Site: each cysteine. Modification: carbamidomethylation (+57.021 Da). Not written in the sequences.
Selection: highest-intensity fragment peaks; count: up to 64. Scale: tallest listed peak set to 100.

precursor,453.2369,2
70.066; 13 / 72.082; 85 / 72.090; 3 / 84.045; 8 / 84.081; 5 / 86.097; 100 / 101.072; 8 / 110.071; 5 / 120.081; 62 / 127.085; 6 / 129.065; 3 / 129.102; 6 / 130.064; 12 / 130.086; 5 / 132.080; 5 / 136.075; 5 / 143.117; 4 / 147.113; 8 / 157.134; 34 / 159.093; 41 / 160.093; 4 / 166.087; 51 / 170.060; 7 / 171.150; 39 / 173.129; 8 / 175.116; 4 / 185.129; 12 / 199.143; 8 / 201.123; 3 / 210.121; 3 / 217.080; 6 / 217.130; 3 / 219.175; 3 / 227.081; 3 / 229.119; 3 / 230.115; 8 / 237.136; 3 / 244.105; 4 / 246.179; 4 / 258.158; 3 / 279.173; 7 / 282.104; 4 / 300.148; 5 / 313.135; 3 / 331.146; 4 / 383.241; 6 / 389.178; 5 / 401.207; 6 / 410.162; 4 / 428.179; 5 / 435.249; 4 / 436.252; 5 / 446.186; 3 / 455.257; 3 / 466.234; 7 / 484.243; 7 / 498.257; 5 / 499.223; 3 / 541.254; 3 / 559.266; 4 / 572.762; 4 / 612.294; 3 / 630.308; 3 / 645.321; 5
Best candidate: VTAETQEK [fairly confident]
Molecular formula: C37H64N10O16
Calculated monoisotopic mass: 904.4502 Da
Intensity explained: 22%
Cleavages seen: 4 of 7
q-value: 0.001
Protein: Golgin subfamily A member 1 (GOLGA1, Q92805)
Residues: 282-289
Protein's organism: Homo sapiens
Neutral mass: 904.459 Da
Order taken from the database: V1-T2, A3-E4, T5-Q6
Assignments:
70.066; 13 "unassigned" / 72.082; 85 "immonium V" / 72.090; 3 "unassigned" / 84.045; 8 "immonium E-H2O" / 84.081; 5 "immonium K-NH3" / 86.097; 100 "unassigned" / 101.072; 8 "immonium Q" / 110.071; 5 "unassigned" / 120.081; 62 "unassigned" / 127.085; 6 "unassigned" / 129.065; 3 "unassigned" / 129.102; 6 "y1-H2O" / 130.064; 12 "unassigned" / 130.086; 5 "y1-NH3" / 132.080; 5 "unassigned" / 136.075; 5 "unassigned" / 143.117; 4 "unassigned" / 147.113; 8 "y1" / 157.134; 34 "unassigned" / 159.093; 41 "unassigned" / 160.093; 4 "unassigned" / 166.087; 51 "unassigned" / 170.060; 7 "unassigned" / 171.150; 39 "unassigned" / 173.129; 8 "a2" / 175.116; 4 "unassigned" / 185.129; 12 "unassigned" / 199.143; 8 "unassigned" / 201.123; 3 "b2" / 210.121; 3 "unassigned" / 217.080; 6 "unassigned" / 217.130; 3 "unassigned" / 219.175; 3 "unassigned" / 227.081; 3 "unassigned" / 229.119; 3 "unassigned" / 230.115; 8 "unassigned" / 237.136; 3 "unassigned" / 244.105; 4 "unassigned" / 246.179; 4 "unassigned" / 258.158; 3 "unassigned" / 279.173; 7 "unassigned" / 282.104; 4 "unassigned" / 300.148; 5 "unassigned" / 313.135; 3 "unassigned" / 331.146; 4 "unassigned" / 383.241; 6 "unassigned" / 389.178; 5 "unassigned" / 401.207; 6 "b4" / 410.162; 4 "unassigned" / 428.179; 5 "unassigned" / 435.249; 4 "unassigned" / 436.252; 5 "unassigned" / 446.186; 3 "unassigned" / 455.257; 3 "unassigned" / 466.234; 7 "unassigned" / 484.243; 7 "b5-H2O" / 498.257; 5 "unassigned" / 499.223; 3 "unassigned" / 541.254; 3 "unassigned" / 559.266; 4 "unassigned" / 572.762; 4 "unassigned" / 612.294; 3 "b6-H2O" / 630.308; 3 "b6" / 645.321; 5 "unassigned"

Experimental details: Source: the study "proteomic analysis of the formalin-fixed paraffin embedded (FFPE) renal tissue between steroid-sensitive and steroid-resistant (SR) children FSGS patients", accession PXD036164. Organism: Homo sapiens. Pediatric focal segmental glomerulosclerosis patients were compared by steroid response to find proteins and pathways linked to steroid resistance. Formalin-fixed paraffin-embedded renal biopsies from steroid-sensitive and steroid-resistant patients were profiled by label-free LC-MS/MS proteomics. Experimental condition: material: kidney biopsy, formalin-fixed paraffin-embedded; clinical group: focal segmental glomerulosclerosis (children). Proteolysis: trypsin. The measurements used Q Exactive HF as the mass spectrometer and HCD for fragmentation.